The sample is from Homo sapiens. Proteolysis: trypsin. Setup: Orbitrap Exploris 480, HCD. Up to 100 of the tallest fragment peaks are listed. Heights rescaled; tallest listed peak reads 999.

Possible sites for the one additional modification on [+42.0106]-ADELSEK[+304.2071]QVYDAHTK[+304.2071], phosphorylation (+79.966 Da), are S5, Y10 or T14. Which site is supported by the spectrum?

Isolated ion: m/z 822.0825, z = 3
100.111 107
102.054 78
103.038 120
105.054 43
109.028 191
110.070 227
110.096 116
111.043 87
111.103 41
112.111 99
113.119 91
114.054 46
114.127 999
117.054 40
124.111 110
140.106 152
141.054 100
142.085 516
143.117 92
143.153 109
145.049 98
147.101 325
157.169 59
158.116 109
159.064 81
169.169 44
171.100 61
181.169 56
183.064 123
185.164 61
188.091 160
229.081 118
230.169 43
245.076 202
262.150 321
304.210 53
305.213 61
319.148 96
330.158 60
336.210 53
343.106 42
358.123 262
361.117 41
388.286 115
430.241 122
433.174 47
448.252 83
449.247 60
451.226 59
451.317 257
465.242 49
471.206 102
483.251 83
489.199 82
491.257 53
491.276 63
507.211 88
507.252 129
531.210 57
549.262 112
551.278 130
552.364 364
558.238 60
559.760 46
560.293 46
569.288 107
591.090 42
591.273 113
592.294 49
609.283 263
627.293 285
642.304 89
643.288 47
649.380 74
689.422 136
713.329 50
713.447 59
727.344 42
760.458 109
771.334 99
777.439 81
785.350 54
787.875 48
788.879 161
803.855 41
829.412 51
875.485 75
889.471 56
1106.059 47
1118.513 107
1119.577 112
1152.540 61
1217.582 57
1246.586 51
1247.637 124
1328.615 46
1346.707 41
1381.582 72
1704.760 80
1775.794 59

Y10 fits y2+ at 552.364, y3+ at 689.422 and y4+ at 760.458; the alternative, T14, fails to. The fragment evidence, y6+ at 1118.513, b7+ at 1119.577 and b8+ at 1247.637, agrees with Y10 but not with S5. The site is Y10, and the peptide is written [+42.0106]-ADELSEK[+304.2071]QVY[+79.9663]DAHTK[+304.2071].

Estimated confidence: 99%
Ion assignments: 451.32 -> y1+ | 552.36 -> y2+ | 689.42 -> y3+ | 760.46 -> y4+ | 875.49 -> y5+ | 1118.51 -> y6+ | 559.76 -> y6++ | 1217.58 -> y7+ | 889.47 -> y9++ | 114.05 -> b1+ | 229.08 -> b2+ | 358.12 -> b3+ | 471.21 -> b4+ | 558.24 -> b5+ | 1119.58 -> b7+ | 560.29 -> b7++ | 1247.64 -> b8+ | 1346.71 -> b9+ | 1704.76 -> b11+ | 1775.79 -> b12+ | 336.21 -> y3-H2O++ | 1328.62 -> y8-NH3+ | 649.38 -> int SEK[+304.2071] | 777.44 -> int SEK[+304.2071]Q | 102.05 -> immonium E | 110.07 -> immonium H | 305.21 -> whole tag